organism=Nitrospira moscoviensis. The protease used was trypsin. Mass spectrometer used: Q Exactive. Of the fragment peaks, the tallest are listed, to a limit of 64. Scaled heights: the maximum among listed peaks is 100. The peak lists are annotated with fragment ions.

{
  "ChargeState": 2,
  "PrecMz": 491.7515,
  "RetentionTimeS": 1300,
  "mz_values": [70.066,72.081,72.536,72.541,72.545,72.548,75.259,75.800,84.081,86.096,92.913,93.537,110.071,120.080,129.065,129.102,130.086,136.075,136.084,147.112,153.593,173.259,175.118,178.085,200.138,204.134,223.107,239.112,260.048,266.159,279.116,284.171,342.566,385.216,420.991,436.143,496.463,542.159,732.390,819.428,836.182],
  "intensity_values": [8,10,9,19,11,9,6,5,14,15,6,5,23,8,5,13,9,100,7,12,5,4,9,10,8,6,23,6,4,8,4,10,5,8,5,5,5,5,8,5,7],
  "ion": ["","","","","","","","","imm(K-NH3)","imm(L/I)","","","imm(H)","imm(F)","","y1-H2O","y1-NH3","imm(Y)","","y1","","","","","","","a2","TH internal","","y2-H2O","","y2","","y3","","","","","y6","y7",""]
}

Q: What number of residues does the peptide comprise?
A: Length: 8 residues.

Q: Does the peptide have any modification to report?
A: No, nothing to report.

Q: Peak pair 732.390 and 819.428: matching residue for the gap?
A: That is a gap of 87.038, so it matches serine (S) (residue mass 87.032).

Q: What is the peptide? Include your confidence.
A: YSSFLTHK
How sure: 99%
Could also be: none found